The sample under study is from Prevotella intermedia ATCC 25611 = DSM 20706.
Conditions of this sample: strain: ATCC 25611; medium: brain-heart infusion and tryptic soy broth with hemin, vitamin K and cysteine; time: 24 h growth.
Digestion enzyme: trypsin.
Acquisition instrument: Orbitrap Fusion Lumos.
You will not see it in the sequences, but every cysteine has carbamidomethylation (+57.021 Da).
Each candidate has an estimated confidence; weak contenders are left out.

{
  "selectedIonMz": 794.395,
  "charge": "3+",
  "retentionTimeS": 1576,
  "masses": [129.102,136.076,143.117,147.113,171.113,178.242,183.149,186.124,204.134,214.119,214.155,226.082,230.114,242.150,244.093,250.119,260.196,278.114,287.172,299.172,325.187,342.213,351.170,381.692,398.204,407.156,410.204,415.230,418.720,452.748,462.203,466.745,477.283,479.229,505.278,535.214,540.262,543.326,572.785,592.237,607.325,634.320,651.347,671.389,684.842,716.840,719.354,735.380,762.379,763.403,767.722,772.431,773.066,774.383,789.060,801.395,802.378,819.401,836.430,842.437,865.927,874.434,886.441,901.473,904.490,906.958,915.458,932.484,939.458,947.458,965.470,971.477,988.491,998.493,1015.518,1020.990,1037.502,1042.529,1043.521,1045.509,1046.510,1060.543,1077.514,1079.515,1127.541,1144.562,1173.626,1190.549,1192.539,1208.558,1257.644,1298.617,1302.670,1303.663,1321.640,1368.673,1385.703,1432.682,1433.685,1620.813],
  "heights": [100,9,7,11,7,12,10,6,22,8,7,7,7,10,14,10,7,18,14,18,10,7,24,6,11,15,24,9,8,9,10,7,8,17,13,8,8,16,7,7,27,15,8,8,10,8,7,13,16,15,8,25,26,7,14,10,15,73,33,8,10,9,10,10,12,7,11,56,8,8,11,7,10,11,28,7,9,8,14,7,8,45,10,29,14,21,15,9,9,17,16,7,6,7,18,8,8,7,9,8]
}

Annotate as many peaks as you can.
129.10,y1-H2O
819.40,b7
932.48,b8
1060.54,b9
836.43,y7
1079.52,y9
1015.52,y9-CH4SO
607.33,y5
773.07,prec-CH4SO+++
772.43,y7-CH4SO
351.17,y3
410.20,b7++
204.13,y2
1144.56,y10-CH4SO
1321.64,y11
278.11,int(NY)
299.17,int(QGI)
1208.56,y10
479.23,y4
762.38,b6
1257.64,y11-CH4SO
543.33,y5-CH4SO
802.38,b7-NH3
634.32,b5
1173.63,b10
407.16,int(NYE)
1043.52,b9-NH3
244.09,int(EN)
287.17,y3-CH4SO
735.38,y6
505.28,b4
904.49,a8
965.47,y8
915.46,b8-NH3
147.11,y1
865.93,y15-NH3++
462.20,y4-NH3
242.15,int(IQ)
801.40,b7-H2O
250.12,int(NY-CO)
325.19,b3-NH3
901.47,y8-CH4SO
1077.51,y18++
136.08,Imm-Y
415.23,y4-CH4SO
1190.55,y10-H2O
1433.69,y12-NH3 isotope
874.43,y15++
418.72,y7++
1385.70,y12-CH4SO
671.39,y6-CH4SO
214.12,int(VN)
540.26,y9++
716.84,y12-NH3++
477.28,a4
1042.53,b9-H2O
535.21,int(NYEQ)
947.46,y8-H2O
842.44,y15-CH4SO++
143.12,int(GI-CO)
214.16,int(IQ-CO)
1045.51,y18-CH4SO++
342.21,b3
1432.68,y12-NH3
1303.66,b11 isotope
171.11,int(GI)
230.11,int(TQ)
226.08,int(EN-H2O)
466.75,b8++
186.12,y2-H2O
381.69,b6++
1302.67,b11

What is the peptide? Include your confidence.
KVNYEQGIQLENETQKQM(ox)GK (firm, 99%)